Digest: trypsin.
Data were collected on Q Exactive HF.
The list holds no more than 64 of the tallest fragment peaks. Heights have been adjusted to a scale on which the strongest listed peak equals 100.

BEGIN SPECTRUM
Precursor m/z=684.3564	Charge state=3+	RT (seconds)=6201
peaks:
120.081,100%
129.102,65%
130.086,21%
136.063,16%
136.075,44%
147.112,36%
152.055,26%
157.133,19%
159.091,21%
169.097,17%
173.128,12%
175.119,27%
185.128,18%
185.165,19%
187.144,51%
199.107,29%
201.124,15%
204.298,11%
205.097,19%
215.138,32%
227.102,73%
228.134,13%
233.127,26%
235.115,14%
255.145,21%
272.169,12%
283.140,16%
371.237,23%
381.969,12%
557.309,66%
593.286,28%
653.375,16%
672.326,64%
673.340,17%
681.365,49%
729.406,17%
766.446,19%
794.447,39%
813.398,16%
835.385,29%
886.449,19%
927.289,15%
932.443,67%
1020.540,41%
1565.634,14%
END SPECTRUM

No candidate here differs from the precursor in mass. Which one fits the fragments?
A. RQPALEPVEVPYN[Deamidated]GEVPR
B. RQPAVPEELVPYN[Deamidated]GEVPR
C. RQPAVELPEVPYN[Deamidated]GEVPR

Selected: C, RQPAVELPEVPYN[Deamidated]GEVPR.

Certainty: high
Interpreted peaks: 932.443: y8, 557.309: y5, 672.326: y6, 681.365: b6, 136.075: immonium Y, 1020.540: b9, 794.447: b7, 835.385: y7, 175.119: y1, 371.237: y3, 255.145: y2-NH3, 272.169: y2